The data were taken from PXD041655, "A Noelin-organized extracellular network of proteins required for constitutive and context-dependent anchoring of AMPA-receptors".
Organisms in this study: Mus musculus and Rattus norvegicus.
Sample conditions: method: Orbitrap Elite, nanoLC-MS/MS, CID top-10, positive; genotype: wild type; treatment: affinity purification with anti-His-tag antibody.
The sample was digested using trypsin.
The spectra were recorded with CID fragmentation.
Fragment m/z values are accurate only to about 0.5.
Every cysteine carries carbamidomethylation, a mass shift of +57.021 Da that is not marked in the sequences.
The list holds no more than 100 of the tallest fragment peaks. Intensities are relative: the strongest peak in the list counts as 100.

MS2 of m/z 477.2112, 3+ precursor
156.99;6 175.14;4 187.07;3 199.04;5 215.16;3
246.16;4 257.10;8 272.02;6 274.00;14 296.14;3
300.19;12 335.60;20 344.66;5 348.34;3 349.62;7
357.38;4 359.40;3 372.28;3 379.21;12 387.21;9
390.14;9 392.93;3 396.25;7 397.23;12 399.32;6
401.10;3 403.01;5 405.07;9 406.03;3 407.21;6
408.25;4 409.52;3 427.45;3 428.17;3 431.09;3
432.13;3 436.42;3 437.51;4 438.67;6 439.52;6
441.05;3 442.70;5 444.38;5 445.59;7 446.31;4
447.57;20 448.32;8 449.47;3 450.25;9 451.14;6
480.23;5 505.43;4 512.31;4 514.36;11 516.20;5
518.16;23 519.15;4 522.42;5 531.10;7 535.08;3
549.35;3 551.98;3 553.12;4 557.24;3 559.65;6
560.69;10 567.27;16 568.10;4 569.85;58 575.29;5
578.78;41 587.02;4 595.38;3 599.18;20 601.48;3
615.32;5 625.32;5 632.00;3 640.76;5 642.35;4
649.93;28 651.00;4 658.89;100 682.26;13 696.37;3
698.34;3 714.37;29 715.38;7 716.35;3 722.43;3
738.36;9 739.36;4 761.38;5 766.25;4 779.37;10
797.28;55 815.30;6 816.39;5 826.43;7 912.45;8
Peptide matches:
* ICEDPTDSDLHK | 0.99
Molecular formula: C58H92N16O24S
Mass error: -5.1 ppm
Matched intensity: 45%
Cleavages seen: 9 of 11
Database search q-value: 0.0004
From protein: RAS protein activator like 2 (Rasal2, E9PW37)
Location: 796-807
Organism: Mus musculus
Measured neutral mass: 1428.612 Da
Fragment ions:
- 274.00: b2
- 300.19: y5 2+
- 379.21: y3-H2O
- 397.23: y3
- 512.31: y4
- 514.36: y9 2+
- 518.16: b4
- 519.15: b4 isotope
- 569.85: y10-H2O 2+
- 578.78: y10 2+
- 599.18: y5
- 615.32: b5
- 649.93: y11-H2O 2+
- 658.89: y11 2+
- 714.37: y6
- 715.38: y6 isotope
- 815.30: y7
- 912.45: y8